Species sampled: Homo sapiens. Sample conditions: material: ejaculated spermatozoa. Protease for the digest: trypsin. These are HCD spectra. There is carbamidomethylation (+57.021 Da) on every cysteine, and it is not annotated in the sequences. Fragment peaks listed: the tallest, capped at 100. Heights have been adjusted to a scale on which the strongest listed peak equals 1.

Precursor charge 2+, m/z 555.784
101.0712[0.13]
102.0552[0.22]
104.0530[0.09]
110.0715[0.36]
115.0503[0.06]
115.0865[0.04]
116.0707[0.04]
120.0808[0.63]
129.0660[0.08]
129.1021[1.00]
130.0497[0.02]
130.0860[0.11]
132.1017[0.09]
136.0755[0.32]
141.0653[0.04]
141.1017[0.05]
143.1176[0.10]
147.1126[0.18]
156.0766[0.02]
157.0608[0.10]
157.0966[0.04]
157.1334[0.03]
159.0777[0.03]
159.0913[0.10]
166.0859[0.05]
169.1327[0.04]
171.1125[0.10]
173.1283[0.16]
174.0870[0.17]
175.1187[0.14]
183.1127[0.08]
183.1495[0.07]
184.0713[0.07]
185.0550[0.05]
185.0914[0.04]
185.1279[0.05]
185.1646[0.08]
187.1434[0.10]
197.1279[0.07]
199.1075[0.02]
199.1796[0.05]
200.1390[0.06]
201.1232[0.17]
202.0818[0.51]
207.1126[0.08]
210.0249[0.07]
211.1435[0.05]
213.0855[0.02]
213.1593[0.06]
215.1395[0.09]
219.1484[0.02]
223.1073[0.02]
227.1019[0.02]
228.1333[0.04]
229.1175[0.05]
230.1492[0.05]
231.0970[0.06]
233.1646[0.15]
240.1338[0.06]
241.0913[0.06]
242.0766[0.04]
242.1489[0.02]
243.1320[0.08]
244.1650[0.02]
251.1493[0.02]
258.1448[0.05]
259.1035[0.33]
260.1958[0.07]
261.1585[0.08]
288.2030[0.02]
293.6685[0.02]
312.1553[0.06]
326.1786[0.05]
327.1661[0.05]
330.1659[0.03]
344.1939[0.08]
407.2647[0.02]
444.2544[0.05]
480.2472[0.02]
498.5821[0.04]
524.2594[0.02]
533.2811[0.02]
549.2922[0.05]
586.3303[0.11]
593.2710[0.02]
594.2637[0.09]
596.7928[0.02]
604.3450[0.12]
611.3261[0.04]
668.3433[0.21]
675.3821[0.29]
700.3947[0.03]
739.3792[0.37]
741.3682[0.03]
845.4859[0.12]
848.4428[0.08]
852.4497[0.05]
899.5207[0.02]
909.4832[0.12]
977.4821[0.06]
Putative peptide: NSGIAGGM(ox)FLK, 99%
Mods: oxidation on M8
Molecular formula: C48H79N13O15S
Calculated monoisotopic mass: 1109.5539 Da
Intensity explained: 48%
Backbone bonds with an ion: 8 of 10
Neutral mass: 1109.553 Da
Residues the ladder does not order: N1-S2, G7-M8
Fragment assignments:
| m/z | ion |
|---|---|
| 147.11 | y1 |
| 260.20 | y2 |
| 407.26 | y3 |
| 611.33 | y5 |
| 668.34 | y6 |
| 739.38 | y7 |
| 909.48 | y9 |
| 202.08 | b2 |
| 259.10 | b3 |
| 129.10 | y1-H2O |
| 130.09 | y1-NH3 |
| 604.35 | y6-CH4SO |
| 675.38 | y7-CH4SO |
| 845.49 | y9-CH4SO |
| 184.07 | b2-H2O |
| 185.06 | b2-NH3 |
| 241.09 | b3-H2O |
| 242.08 | b3-NH3 |
| 174.09 | a2 |
| 240.13 | int. SGI-H2O |
| 242.15 | int. GIA |
| 258.14 | int. SGI |
| 104.05 | immonium M |
| 120.08 | immonium F |